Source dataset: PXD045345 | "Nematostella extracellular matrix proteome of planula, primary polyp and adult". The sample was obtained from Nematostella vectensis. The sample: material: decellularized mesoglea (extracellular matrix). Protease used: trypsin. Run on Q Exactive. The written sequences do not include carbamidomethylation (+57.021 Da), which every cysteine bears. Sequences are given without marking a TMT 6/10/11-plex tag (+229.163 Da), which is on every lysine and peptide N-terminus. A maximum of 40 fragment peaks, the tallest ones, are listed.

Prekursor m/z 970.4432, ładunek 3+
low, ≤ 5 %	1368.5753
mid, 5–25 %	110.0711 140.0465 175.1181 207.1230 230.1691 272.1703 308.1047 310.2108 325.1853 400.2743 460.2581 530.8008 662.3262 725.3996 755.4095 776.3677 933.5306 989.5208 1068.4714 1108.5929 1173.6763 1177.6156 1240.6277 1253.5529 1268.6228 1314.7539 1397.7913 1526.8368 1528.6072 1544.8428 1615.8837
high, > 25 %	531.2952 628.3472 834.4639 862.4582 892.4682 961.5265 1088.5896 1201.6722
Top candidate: TEAPPHVFCICDNAYQNMLQ(+0.98)DR
ID confidence: tentative, 50%
Not ruled out: TEAPPHVFCICDNAYQ(+0.98)NMLQDR, tentative, 40%
Too few site-determining ions to place the modification firmly.
Observed mass: 2908.308 Da
Matched peaks (best match):
110.0711	H immonium
175.1181	y1
230.1691	whole tag
308.1047	int. FC
460.2581	b2
531.2952	b3
628.3472	b4
725.3996	b5
834.4639	a6
862.4582	b6
933.5306	a7
961.5265	b7
1068.4714	y8
1108.5929	b8
1240.6277	a9
1253.5529	y10
1268.6228	b9
1368.5753	y11
1528.6072	y12